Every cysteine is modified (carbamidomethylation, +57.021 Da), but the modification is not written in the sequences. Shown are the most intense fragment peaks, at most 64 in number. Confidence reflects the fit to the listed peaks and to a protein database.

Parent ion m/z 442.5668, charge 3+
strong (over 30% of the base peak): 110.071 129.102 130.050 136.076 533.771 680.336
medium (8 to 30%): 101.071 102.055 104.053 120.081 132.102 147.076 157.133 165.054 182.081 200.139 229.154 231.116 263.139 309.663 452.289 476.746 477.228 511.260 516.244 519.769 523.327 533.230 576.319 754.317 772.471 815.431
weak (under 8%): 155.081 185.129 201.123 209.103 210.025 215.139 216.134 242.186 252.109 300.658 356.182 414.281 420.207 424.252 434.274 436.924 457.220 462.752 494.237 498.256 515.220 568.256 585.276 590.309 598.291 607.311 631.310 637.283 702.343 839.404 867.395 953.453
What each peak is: [(147.076, "y_1 +Q"), (511.260, "y_4 +HNL"), (185.129, "b_2 +IA"), (702.343, "b_6"), (815.431, "b_7 +I"), (476.746, "b_8 2+ +H"), (533.771, "b_9 2+ +N"), (590.309, "b_10 2+ +L"), (130.050, "y_1-NH3"), (494.237, "y_4-NH3"), (607.311, "y_5-NH3"), (867.395, "y_7-NH3"), (598.291, "y_10-NH3 2+"), (424.252, "b_4-H2O"), (157.133, "a_2"), (101.071, "immonium Q"), (102.055, "immonium E"), (104.053, "immonium M"), (110.071, "immonium H")]
Peptide: IAKEEMIHNLQ
How sure: 99%
Alternatives: none
Molecular formula: C57H96N16O18S; Calculated mass: 1324.6809 Da; Backbone bonds with an ion: 6 of 10; Protein's organism: Homo sapiens; Residues the ladder does not order: I1-A2, K3-M6

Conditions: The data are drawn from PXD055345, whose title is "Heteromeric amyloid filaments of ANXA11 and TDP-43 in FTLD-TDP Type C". The biological source of the sample is Homo sapiens. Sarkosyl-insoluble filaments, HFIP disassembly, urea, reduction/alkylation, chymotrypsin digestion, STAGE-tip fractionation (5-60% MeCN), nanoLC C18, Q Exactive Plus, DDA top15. Sample details: material: prefrontal cortex, sarkosyl-insoluble filament extract; clinical group: FTLD-TDP type C; extract: sarkosyl-insoluble, chymotrypsin digest; fraction: 2. Proteins were proteolysed with chymotrypsin. Setup: Q Exactive Plus, HCD.